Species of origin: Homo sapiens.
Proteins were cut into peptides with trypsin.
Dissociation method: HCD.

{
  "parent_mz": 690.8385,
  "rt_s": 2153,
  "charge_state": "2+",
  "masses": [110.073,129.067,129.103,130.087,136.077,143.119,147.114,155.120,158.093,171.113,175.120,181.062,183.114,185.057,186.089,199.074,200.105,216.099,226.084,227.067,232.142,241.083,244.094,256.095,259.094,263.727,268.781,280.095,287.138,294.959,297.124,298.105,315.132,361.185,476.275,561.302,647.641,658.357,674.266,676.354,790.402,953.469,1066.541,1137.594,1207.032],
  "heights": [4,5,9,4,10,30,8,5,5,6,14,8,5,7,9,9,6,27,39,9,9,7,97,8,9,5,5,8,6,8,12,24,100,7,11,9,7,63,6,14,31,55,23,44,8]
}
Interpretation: NEALYNAEELSK
Confidence in the match: 99%
Other contenders: none close
Molecular formula: C59H93N15O23
Monoisotopic mass: 1379.6569 Da
Share of listed intensity explained: 77%
Backbone bonds with an ion: 7 of 11
Taxon: Homo sapiens
Measured neutral mass: 1379.662 Da
Stretches of unproven order: N1-E2, A7-E8, E9-S11
What each peak is: 129.10 -> y1-18, 130.09 -> y1-17, 136.08 -> Imm-Y, 147.11 -> y1, 158.09 -> int(NA-28), 186.09 -> int(NA), 216.10 -> a2, 226.08 -> b2-18, 227.07 -> b2-17, 241.08 -> int(EE-18), 244.09 -> b2, 259.09 -> int(EE), 287.14 -> a3, 297.12 -> b3-18, 298.11 -> b3-17, 315.13 -> b3, 476.28 -> y4, 658.36 -> y6-18, 676.35 -> y6, 790.40 -> y7, 953.47 -> y8, 1066.54 -> y9, 1137.59 -> y10